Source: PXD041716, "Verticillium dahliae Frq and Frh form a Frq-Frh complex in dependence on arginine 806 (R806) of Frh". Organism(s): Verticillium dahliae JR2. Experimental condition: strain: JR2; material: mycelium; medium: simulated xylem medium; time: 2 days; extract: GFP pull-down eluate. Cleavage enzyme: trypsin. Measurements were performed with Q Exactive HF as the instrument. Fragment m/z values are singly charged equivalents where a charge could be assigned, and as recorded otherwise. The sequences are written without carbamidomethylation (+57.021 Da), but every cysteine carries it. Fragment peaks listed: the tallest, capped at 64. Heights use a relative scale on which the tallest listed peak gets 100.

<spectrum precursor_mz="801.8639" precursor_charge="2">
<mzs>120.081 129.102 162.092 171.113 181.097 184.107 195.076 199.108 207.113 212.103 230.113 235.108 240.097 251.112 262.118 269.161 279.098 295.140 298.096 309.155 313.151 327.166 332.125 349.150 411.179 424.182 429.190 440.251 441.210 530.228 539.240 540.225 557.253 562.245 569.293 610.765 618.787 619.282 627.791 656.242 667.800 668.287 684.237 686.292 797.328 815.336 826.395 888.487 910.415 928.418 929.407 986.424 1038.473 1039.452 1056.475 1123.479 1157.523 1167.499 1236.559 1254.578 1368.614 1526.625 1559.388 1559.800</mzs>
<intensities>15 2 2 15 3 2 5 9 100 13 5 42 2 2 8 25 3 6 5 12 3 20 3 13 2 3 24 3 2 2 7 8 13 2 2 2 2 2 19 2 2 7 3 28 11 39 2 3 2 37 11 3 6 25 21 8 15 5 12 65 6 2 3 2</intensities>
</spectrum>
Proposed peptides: {"SFNPTQLEEQCHI": "secure"}
Precursor mass error: -0.7 ppm
Intensity explained: 90%
Cleavages seen: 10 of 12
Protein: Beta-lactoglobulin (LGB, P02754)
Organism: Bos taurus
Specificity: one end was not made by the enzyme
Residues whose order the peaks leave open: S1-F2, H12-I13
Ions assigned: 207.113: a2, 1254.578: y10, 235.108: b2, 815.336: y6, 928.418: y7, 686.292: y5, 1039.452: y8-NH3, 269.161: y2, 429.190: y3, 1056.475: y8, 327.166: internal PTQ, 627.791: y10^2, 1157.523: y9, 120.081: Imm-F, 171.113: internal PT-CO, 212.103: internal NP, 557.253: y4, 349.150: b3, 309.155: internal PTQ-H2O, 1236.559: y10-H2O, 797.328: y6-H2O, 199.108: internal PT, 262.118: internal FN, 540.225: y4-NH3, 539.240: y4-H2O, 668.287: y5-H2O, 1368.614: y11, 295.140: internal NPT-H2O, 1038.473: y8-H2O, 230.113: internal TQ, 298.096: internal CH, 332.125: b3-NH3, 181.097: internal PT-H2O, 440.251: internal PTQL, 313.151: internal NPT, 441.210: internal NPTQ, 411.179: y3-H2O, 569.293: internal PTQLE, 619.282: y10-NH3^2, 618.787: y10-H2O^2, 530.228: b5-NH3, 184.107: internal NP-CO, 910.415: y7-H2O